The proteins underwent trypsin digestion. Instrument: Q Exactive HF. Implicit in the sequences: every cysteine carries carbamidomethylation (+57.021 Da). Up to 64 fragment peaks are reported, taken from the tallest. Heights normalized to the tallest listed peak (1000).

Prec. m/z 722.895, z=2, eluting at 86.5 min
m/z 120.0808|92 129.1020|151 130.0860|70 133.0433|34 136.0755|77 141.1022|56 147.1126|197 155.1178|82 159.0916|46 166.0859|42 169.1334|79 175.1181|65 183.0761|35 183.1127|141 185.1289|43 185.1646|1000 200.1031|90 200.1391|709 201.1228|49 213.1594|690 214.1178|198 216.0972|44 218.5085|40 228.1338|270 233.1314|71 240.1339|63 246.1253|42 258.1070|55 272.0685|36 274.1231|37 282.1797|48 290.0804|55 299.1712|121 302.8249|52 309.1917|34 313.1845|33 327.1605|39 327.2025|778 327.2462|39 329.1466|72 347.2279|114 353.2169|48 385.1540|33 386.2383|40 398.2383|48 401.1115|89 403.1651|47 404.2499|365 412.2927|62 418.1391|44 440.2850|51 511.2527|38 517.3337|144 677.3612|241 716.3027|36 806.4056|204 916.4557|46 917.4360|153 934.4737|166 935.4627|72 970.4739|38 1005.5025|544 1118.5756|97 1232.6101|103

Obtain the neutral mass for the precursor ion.
Take the m/z, subtract 1.00728, multiply what remains by 2, and you get 1443.775 Da.

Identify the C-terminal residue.
That is lysine (K).

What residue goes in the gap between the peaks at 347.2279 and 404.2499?
Taking the difference yields 57.0220, in agreement with glycine (G), residue mass 57.0215.

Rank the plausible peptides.
LVNIAQECIGSLK
Confidence in the match: very high, 99%

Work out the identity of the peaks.
a2: 185.16
b3: 327.20
internal NI-CO: 200.14
b2: 213.16
y9: 1005.50
y4: 404.25
internal NI: 228.13
y6: 677.36
y7: 806.41
internal VN: 214.12
y1: 147.11
y8-NH3: 917.44
y1-H2O: 129.10
y5: 517.33
internal SL-H2O: 183.11
internal NIA: 299.17
y3: 347.23
y10: 1118.58
internal AQ: 200.10
internal AQE: 329.15
y1-NH3: 130.09
a4: 412.29
internal QE: 258.11
internal EC: 290.08
b4: 440.29
internal SL: 201.12
internal VNIA: 398.24
internal ECI: 403.17
y8-H2O: 916.46
internal QEC: 418.14
internal IA: 185.13
internal CI-CO: 246.13
y4-H2O: 386.24
internal CI: 274.12
internal EC-H2O: 272.07
b3-H2O: 309.19
imm. C(cam): 133.04
internal ECI-H2O: 385.15
internal IAQ: 313.18

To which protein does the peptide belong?
5'-methylthioadenosine/S-adenosylhomocysteine nucleosidase (mtnN, B4EUF0, Proteus mirabilis), residues 125 to 137.